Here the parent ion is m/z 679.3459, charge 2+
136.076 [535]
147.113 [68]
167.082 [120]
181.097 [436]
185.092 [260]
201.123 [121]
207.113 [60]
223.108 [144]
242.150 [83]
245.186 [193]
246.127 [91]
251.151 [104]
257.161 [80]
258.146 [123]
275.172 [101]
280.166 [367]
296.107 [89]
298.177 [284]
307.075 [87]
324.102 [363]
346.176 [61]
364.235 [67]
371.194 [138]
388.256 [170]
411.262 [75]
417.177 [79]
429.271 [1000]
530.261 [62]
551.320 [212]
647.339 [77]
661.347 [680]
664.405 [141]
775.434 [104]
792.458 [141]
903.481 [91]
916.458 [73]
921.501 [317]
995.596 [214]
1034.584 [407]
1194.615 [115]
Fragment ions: 147.11 y1 +K, 275.17 y2 +Q, 388.26 y3 +L, 551.32 y4 +Y, 664.41 y5 +L, 792.46 y6 +Q, 921.50 y7 +E, 1034.58 y8 +L, 1194.62 y9 +C[+57.0215], 324.10 b2 +YC[+57.0215], 257.16 y2-H2O, 258.15 y2-NH3, 775.43 y6-NH3, 296.11 a2, 371.19 internal LEQ, 136.08 imm(Y)
Leading candidate: YC[+57.0215]LEQLYLQK
Confidence: confident, 99%
Runners-up: n/a
Chemical formula: C62H96N14O18S | Calculated mass: 1356.6748 Da | Precursor error: +1.8 ppm | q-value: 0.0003 | From protein: URB2 ribosome biogenesis 2 homolog (S. cerevisiae) (Urb2, E9Q7L1) | Residues: 672-681 | Order taken from the database: none

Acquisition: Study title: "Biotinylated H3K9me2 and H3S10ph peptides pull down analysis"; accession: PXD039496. The origin of the sample is Mus musculus. Sample conditions: strain: EGFP-SSC cell line; material: spermatogonial stem cell lysate; time: 48 h differentiation co-culture; extract: biotin-streptavidin peptide pull-down, on-bead digest. Digestion of the proteins employed trypsin. Acquired on Orbitrap Fusion Lumos. Multiply charged fragments may be listed at their singly charged m/z, since the data were charge-deconvoluted.